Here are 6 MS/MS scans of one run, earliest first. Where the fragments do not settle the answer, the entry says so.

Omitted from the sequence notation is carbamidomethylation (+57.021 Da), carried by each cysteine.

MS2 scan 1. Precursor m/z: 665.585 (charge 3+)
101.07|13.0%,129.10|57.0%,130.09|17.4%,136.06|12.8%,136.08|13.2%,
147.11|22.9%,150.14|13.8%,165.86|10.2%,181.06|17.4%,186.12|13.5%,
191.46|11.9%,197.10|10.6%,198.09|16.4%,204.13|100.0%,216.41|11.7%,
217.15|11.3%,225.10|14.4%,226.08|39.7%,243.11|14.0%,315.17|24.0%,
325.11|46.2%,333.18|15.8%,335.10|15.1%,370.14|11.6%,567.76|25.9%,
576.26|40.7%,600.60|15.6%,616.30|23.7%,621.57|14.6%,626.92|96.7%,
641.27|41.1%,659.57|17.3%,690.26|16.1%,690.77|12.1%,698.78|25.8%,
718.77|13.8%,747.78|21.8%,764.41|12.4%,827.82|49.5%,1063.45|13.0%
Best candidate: QNGSNDS[Phospho]DRYSDNEEGK
Probability: 55%
Also possible: QNGSNDSDRYS[Phospho]DNEEGK (confidence 35%)
Protein match: Lamina-associated polypeptide 2, isoform alpha (TMPO, P42166)
Fragment annotation (first sequence):
101.07|13.0% "a1",129.10|57.0% "y1-18",130.09|17.4% "y1-17",136.06|12.8% "?",136.08|13.2% "immonium Y",
147.11|22.9% "y1",150.14|13.8% "?",165.86|10.2% "?",181.06|17.4% "?",186.12|13.5% "y2-18",
191.46|11.9% "?",197.10|10.6% "?",198.09|16.4% "?",204.13|100.0% "y2",216.41|11.7% "?",
217.15|11.3% "?",225.10|14.4% "b2-18",226.08|39.7% "b2-17",243.11|14.0% "b2",315.17|24.0% "y3-18",
325.11|46.2% "?",333.18|15.8% "y3",335.10|15.1% "?",370.14|11.6% "b4-17",567.76|25.9% "?",
576.26|40.7% "y5",600.60|15.6% "?",616.30|23.7% "?",621.57|14.6% "?",626.92|96.7% "?",
641.27|41.1% "y11-98(2+)",659.57|17.3% "precursor-18(3+)",690.26|16.1% "y11(2+)",690.77|12.1% "?",698.78|25.8% "y12-98(2+)",
718.77|13.8% "?",747.78|21.8% "y12(2+)",764.41|12.4% "?",827.82|49.5% "y15-98(2+)",1063.45|13.0% "?"

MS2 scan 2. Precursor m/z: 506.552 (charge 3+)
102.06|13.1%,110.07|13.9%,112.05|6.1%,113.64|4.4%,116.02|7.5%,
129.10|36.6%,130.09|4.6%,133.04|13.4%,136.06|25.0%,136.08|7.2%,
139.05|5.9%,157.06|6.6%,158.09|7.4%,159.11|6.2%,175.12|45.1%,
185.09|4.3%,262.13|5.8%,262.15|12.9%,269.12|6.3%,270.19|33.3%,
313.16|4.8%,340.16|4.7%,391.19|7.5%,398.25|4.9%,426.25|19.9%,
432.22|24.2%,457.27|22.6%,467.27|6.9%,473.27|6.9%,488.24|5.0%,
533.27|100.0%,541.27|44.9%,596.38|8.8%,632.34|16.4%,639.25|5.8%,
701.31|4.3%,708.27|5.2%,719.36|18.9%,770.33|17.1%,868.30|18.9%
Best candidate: RLS[Phospho]SDCSVTQER
Probability: 60%
Also possible: RLSS[Phospho]DCSVTQER (confidence 35%)
Protein match: Serine/threonine-protein kinase Nek4 (NEK4, P51957)
Fragment annotation (first sequence):
102.06|13.1% "immonium E",110.07|13.9% "?",112.05|6.1% "?",113.64|4.4% "?",116.02|7.5% "?",
129.10|36.6% "?",130.09|4.6% "?",133.04|13.4% "immonium C(cam)",136.06|25.0% "?",136.08|7.2% "?",
139.05|5.9% "?",157.06|6.6% "?",158.09|7.4% "y1-17",159.11|6.2% "?",175.12|45.1% "y1",
185.09|4.3% "?",262.13|5.8% "?",262.15|12.9% "?",269.12|6.3% "?",270.19|33.3% "b2",
313.16|4.8% "?",340.16|4.7% "?",391.19|7.5% "?",398.25|4.9% "?",426.25|19.9% "b4-98",
432.22|24.2% "y3",457.27|22.6% "?",467.27|6.9% "?",473.27|6.9% "?",488.24|5.0% "?",
533.27|100.0% "y4",541.27|44.9% "b5-98",596.38|8.8% "?",632.34|16.4% "y5",639.25|5.8% "b5",
701.31|4.3% "?",708.27|5.2% "?",719.36|18.9% "y6",770.33|17.1% "?",868.30|18.9% "b7-18"

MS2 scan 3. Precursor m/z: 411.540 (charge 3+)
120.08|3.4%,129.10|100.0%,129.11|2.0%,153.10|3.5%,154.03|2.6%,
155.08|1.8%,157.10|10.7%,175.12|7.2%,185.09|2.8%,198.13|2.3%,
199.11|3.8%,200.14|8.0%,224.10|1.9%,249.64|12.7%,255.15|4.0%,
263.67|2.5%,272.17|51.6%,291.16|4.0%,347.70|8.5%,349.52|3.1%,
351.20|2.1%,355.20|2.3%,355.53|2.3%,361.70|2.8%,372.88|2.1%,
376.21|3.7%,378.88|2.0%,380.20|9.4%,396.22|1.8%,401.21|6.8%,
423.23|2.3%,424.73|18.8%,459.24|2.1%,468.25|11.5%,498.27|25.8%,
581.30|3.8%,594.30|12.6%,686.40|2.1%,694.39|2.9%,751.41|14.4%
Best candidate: AKSPGLT[Phospho]PEPR
Probability: 99%
Protein match: P-selectin glycoprotein ligand 1 (SELPLG, Q14242)
Fragment annotation:
120.08|3.4% "?",129.10|100.0% "?",129.11|2.0% "?",153.10|3.5% "?",154.03|2.6% "?",
155.08|1.8% "internal PG",157.10|10.7% "internal SP-28",175.12|7.2% "y1",185.09|2.8% "internal SP",198.13|2.3% "?",
199.11|3.8% "?",200.14|8.0% "b2",224.10|1.9% "?",249.64|12.7% "y4(2+)",255.15|4.0% "y2-17",
263.67|2.5% "?",272.17|51.6% "y2",291.16|4.0% "y5-98(2+)",347.70|8.5% "y6-98(2+)",349.52|3.1% "?",
351.20|2.1% "?",355.20|2.3% "internal SPGL",355.53|2.3% "?",361.70|2.8% "?",372.88|2.1% "?",
376.21|3.7% "y7-98(2+)",378.88|2.0% "precursor-98(3+)",380.20|9.4% "?",396.22|1.8% "?",401.21|6.8% "y3",
423.23|2.3% "b5-18",424.73|18.8% "y8-98(2+)",459.24|2.1% "?",468.25|11.5% "y9-98(2+)",498.27|25.8% "y4",
581.30|3.8% "y5-98",594.30|12.6% "?",686.40|2.1% "?",694.39|2.9% "y6-98",751.41|14.4% "y7-98"

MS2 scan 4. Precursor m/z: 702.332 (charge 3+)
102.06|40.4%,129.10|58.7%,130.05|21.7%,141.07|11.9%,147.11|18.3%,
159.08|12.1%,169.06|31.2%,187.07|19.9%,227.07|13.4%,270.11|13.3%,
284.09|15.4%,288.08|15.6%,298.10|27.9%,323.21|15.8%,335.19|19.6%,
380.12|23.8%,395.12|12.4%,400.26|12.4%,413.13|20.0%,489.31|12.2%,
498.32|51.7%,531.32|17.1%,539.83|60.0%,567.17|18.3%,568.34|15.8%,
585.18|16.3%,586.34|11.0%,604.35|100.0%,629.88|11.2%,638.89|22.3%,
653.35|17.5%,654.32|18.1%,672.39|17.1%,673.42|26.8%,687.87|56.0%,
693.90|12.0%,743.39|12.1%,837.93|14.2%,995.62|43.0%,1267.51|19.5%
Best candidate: EGEDGDQPTT[Phospho]PPKPLKTSK
Probability: 85%
Also possible: none of these (confidence 15%)
Protein match: DNA ligase 1 (LIG1, P18858)
Fragment annotation:
102.06|40.4% "a1",129.10|58.7% "y1-18",130.05|21.7% "?",141.07|11.9% "?",147.11|18.3% "y1",
159.08|12.1% "a2",169.06|31.2% "b2-18",187.07|19.9% "b2",227.07|13.4% "?",270.11|13.3% "?",
284.09|15.4% "?",288.08|15.6% "internal DGD",298.10|27.9% "b3-18",323.21|15.8% "internal PPK",335.19|19.6% "y3",
380.12|23.8% "internal PTT[Phospho]",395.12|12.4% "?",400.26|12.4% "?",413.13|20.0% "b4-18",489.31|12.2% "y9-18(2+)",
498.32|51.7% "y9(2+)",531.32|17.1% "?",539.83|60.0% "y10-98(2+)",567.17|18.3% "?",568.34|15.8% "?",
585.18|16.3% "b6-18",586.34|11.0% "?",604.35|100.0% "?",629.88|11.2% "?",638.89|22.3% "y12-98(2+)",
653.35|17.5% "?",654.32|18.1% "?",672.39|17.1% "?",673.42|26.8% "y6",687.87|56.0% "y12(2+)",
693.90|12.0% "?",743.39|12.1% "y13-17(2+)",837.93|14.2% "y15(2+)",995.62|43.0% "y9",1267.51|19.5% "?"

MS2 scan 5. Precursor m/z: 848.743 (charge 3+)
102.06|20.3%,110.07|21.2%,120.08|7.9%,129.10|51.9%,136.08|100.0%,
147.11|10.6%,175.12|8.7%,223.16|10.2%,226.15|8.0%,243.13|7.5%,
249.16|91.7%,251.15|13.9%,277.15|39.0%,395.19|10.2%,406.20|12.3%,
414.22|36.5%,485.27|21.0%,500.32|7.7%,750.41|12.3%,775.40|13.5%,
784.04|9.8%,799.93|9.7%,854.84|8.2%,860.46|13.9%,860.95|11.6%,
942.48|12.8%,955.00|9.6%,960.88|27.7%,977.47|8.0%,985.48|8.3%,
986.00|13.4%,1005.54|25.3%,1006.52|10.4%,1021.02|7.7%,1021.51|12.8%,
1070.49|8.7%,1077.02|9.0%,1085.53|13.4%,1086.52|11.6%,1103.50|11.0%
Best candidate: YLEASYGLGQGSSKPASPVS[Phospho]PSGPK
Probability: 80%
Also possible: YLEASYGLGQGSSKPAS[Phospho]PVSPSGPK (confidence 5%)
Protein match: SH2 domain-containing protein 3C (SH2D3C, Q8N5H7)
Fragment annotation (first sequence):
102.06|20.3% "immonium E",110.07|21.2% "?",120.08|7.9% "?",129.10|51.9% "y1-18",136.08|100.0% "immonium Y",
147.11|10.6% "y1",175.12|8.7% "?",223.16|10.2% "?",226.15|8.0% "y2-18",243.13|7.5% "internal LE",
249.16|91.7% "a2",251.15|13.9% "?",277.15|39.0% "b2",395.19|10.2% "?",406.20|12.3% "b3",
414.22|36.5% "?",485.27|21.0% "y5",500.32|7.7% "?",750.41|12.3% "y8-98",775.40|13.5% "y17-98(2+)",
784.04|9.8% "?",799.93|9.7% "?",854.84|8.2% "?",860.46|13.9% "y19-98(2+)",860.95|11.6% "?",
942.48|12.8% "?",955.00|9.6% "?",960.88|27.7% "?",977.47|8.0% "?",985.48|8.3% "y21-98(2+)",
986.00|13.4% "?",1005.54|25.3% "y11-98",1006.52|10.4% "?",1021.02|7.7% "y22-98(2+)",1021.51|12.8% "?",
1070.49|8.7% "b21-17(2+)",1077.02|9.0% "?",1085.53|13.4% "y23-98(2+)",1086.52|11.6% "?",1103.50|11.0% "y11"

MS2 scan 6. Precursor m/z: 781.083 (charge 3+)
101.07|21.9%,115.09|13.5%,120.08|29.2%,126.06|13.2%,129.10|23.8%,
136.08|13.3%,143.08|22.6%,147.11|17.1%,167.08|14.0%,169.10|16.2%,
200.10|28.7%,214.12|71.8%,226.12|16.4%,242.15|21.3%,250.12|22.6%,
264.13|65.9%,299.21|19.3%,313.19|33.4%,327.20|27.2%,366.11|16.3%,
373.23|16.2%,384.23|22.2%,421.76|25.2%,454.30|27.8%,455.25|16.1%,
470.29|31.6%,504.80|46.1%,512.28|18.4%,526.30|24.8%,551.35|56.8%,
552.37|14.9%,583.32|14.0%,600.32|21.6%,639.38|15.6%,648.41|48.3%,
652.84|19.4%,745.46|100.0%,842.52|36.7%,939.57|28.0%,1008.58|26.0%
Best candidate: AAALQALQAQAPTS[Phospho]PPPPPPPLK
Probability: 95%
Protein match: Zinc finger protein 579 (ZNF579, Q8NAF0)
Fragment annotation:
101.07|21.9% "immonium Q",115.09|13.5% "a2",120.08|29.2% "?",126.06|13.2% "?",129.10|23.8% "y1-18",
136.08|13.3% "?",143.08|22.6% "b2",147.11|17.1% "y1",167.08|14.0% "?",169.10|16.2% "internal AP",
200.10|28.7% "internal QA",214.12|71.8% "b3",226.12|16.4% "?",242.15|21.3% "internal LQ",250.12|22.6% "?",
264.13|65.9% "?",299.21|19.3% "a4",313.19|33.4% "internal ALQ",327.20|27.2% "b4",366.11|16.3% "internal PTS[Phospho]",
373.23|16.2% "y7(2+)",384.23|22.2% "internal AALQ",421.76|25.2% "y8(2+)",454.30|27.8% "y4",455.25|16.1% "?",
470.29|31.6% "y9(2+)",504.80|46.1% "y10-98(2+)",512.28|18.4% "?",526.30|24.8% "b6",551.35|56.8% "y5",
552.37|14.9% "?",583.32|14.0% "internal PPPPPP",600.32|21.6% "?",639.38|15.6% "b7",648.41|48.3% "y6",
652.84|19.4% "y12(2+)",745.46|100.0% "y7",842.52|36.7% "y8",939.57|28.0% "y9",1008.58|26.0% "y10-98"

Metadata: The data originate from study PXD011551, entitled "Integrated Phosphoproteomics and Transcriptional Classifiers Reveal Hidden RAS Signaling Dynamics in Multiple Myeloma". The sample was sourced from Homo sapiens. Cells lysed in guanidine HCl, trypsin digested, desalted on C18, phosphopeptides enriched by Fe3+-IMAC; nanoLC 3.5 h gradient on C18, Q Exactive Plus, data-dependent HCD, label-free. Sample conditions: health: multiple myeloma; strain: AMO-1; extract: phosphopeptide enrichment (Fe3+-IMAC). Proteolysis: trypsin. Instrument used: Q Exactive Plus. Fragmentation used: HCD.